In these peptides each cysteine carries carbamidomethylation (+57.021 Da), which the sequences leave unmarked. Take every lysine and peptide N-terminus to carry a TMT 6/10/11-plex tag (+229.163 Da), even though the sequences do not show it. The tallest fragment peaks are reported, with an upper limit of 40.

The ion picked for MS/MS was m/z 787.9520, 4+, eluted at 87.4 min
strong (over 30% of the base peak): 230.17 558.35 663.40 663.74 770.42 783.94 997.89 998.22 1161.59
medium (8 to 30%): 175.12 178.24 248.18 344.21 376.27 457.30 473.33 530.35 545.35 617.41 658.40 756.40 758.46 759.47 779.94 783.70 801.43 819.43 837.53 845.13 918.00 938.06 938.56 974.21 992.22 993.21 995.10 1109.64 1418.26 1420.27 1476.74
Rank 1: NLTSSSLNDISDKPEKDQLK
Assignment confidence: confident
Modified residues: only the fixed ones
Monoisotopic mass: 3147.7798 Da
Precursor mass error: -0.3 ppm
Explained intensity: 48%
Organism: Felis catus
Order not fixed by the main ion series: T3-S6, L7-D9, S11-D12, P14-E15, K16-D17, Q18-L19
Fragment annotation: [(230.17, "intact tag"), (783.94, "p-NH3++++ isotope"), (663.74, "y11+++ isotope"), (1161.59, "b9"), (663.40, "y11+++"), (938.56, "y10++ isotope"), (783.70, "p-NH3++++"), (617.41, "y3"), (376.27, "y1"), (530.35, "a3"), (658.40, "y7++"), (457.30, "b2"), (344.21, "b1"), (819.43, "b6"), (938.06, "y10++"), (1476.74, "b12"), (801.43, "b6-H2O"), (545.35, "y5++")]

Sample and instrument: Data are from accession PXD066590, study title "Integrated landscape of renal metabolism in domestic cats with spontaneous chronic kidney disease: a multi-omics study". Sample from Felis catus. Experimental condition: material: kidney cortex. Proteins were subjected to digestion with trypsin. For these measurements the instrument was Orbitrap Fusion Lumos.